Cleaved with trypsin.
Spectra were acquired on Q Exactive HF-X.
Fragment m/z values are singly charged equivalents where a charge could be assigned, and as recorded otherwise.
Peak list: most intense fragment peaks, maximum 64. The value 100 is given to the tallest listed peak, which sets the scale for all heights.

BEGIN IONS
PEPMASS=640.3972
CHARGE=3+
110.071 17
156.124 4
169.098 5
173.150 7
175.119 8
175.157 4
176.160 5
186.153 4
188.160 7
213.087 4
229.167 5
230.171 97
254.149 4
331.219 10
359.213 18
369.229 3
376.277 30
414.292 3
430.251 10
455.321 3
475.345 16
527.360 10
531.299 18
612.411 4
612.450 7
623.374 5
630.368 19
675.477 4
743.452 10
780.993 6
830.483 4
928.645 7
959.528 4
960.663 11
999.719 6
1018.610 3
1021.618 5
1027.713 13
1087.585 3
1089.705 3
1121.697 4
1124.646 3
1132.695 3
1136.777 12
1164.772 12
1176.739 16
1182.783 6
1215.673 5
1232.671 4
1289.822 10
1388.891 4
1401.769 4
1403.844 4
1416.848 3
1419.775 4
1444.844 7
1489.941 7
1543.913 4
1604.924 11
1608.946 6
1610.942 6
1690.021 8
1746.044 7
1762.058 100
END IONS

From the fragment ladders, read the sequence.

In neutral form, the 3+ precursor at m/z 640.3972 has a mass of 1918.170 Da.

Series: y; read from: C-terminus; start: water plus a proton (19.018):
y1 376.277: +357.259 = K(+229.16)
y2 475.345: +99.068 = V
y4 960.663: +485.318 = possibly K(+229.16) + Q
y5 1089.705: +129.042 = E
y6 1176.739: +87.034 = S
y7 1289.822: +113.083 = L/I
y8 1388.891: +99.069 = V
y9 1489.941: +101.050 = T
Gap from the last y ion to MH+: 429.24 = possibly A + E, after taking off the terminal +229.16

b fragments, read from the N-terminus, starting with one proton (1.007):
b1 359.213: +358.206 = E with the terminal +229.16
b2 430.251: +71.038 = A
b3 531.299: +101.048 = T
b4 630.368: +99.069 = V
b5 743.452: +113.084 = L/I
b6 830.483: +87.031 = S
b7 959.528: +129.045 = E
b8 1087.585: +128.057 = Q
b9 1444.844: +357.259 = K(+229.16)
b10 1543.913: +99.069 = V
Subtracting water and the last b ion from MH+: 357.25 = K(+229.16)

The assignment is [TMT6plex]-EATVISEQK[TMT6plex]VK[TMT6plex], and calculation gives its mass as 1918.171 Da. Telling L from I takes more than these masses.

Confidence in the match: 99%
Fragment matches: 230.171 (tag ion) | 331.219 (a1) | 359.213 (b1) | 376.277 (y1) | 430.251 (b2) | 475.345 (y2) | 531.299 (b3) | 630.368 (b4) | 743.452 (b5) | 780.993 (y10^2) | 830.483 (b6) | 959.528 (b7) | 960.663 (y4) | 1087.585 (b8) | 1089.705 (y5) | 1176.739 (y6) | 1289.822 (y7) | 1388.891 (y8) | 1416.848 (a9) | 1444.844 (b9) | 1489.941 (y9) | 1543.913 (b10)